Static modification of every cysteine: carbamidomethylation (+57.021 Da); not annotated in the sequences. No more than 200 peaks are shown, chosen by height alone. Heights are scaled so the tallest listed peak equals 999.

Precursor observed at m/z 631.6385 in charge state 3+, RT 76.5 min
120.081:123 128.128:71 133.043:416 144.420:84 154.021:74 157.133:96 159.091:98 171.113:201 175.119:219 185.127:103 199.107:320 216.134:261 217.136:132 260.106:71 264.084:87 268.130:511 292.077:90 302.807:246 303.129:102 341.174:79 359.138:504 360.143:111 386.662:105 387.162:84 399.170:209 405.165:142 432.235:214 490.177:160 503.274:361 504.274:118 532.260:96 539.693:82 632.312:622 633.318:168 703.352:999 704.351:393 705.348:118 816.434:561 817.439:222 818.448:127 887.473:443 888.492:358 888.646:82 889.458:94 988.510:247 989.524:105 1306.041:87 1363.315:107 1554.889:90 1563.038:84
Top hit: [+27.9949]-AVCMLSNTTAIAEAWAR - 85%
Modifications: formylation on the N-terminus
Chemical formula: C80H129N23O26S2
Calculated mass: 1891.8921 Da
Precursor mass error: +0.9 ppm
Intensity explained: 60%
Cleavages seen: 9 of 16
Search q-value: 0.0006
Assignments: 133.043: immonium C(cam), 157.133: AI-CO internal, 159.091: immonium W, 171.113: a2, 175.119: y1, 185.127: AI internal, 199.107: b2, 260.106: VC internal, 264.084: CM-CO internal, 292.077: CM internal, 303.129: SNT internal, 359.138: b3, 360.143: b3 isotope, 405.165: CML internal, 432.235: y3, 490.177: b4, 503.274: y4, 504.274: y4 isotope, 703.352: y6, 704.351: y6 isotope, 705.348: y6 2nd isotope, 816.434: y7, 817.439: y7 isotope, 818.448: y7 2nd isotope, 887.473: y8

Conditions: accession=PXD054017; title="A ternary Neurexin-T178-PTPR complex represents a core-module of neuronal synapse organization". Organisms in this study: Mus musculus and Rattus norvegicus. For digestion, trypsin was used.